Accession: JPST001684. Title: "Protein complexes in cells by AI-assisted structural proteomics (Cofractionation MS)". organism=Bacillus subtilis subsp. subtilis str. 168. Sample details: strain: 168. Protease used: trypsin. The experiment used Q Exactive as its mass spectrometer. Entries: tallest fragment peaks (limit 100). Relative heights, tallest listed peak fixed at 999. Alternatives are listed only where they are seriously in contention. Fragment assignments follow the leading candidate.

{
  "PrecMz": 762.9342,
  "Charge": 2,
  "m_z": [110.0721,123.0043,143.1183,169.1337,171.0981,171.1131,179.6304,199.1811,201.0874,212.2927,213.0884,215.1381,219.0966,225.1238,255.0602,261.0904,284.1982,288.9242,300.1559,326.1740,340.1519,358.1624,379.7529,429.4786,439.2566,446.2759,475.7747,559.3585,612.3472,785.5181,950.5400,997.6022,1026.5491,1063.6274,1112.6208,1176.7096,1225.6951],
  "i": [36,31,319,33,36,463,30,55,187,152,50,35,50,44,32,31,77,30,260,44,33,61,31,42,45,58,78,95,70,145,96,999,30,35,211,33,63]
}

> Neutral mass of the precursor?
Neutral mass = 2 × (m/z − 1.00728) = 1523.854 Da.

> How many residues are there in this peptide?
The peptide has 14 residues.

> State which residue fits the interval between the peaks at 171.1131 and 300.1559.
The peaks are 129.0428 apart, matching glutamate (E) with residue mass 129.0426.

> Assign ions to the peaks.
  997.6022 y(9)
  171.1131 b(2)
  143.1183 a(2)
  300.1559 b(3)
  1112.6208 y(10)
  201.0874 int. AE
  785.5181 y(7)
  559.3585 y(5)
  1225.6951 y(11)
  358.1624 int. ELD
  446.2759 y(4)
  213.0884 int. DP
  439.2566 int. PDLI
  340.1519 int. ELD-H2O

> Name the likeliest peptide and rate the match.
VAELDPDLIIISAR (99%)

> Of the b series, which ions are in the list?
b2 and b3.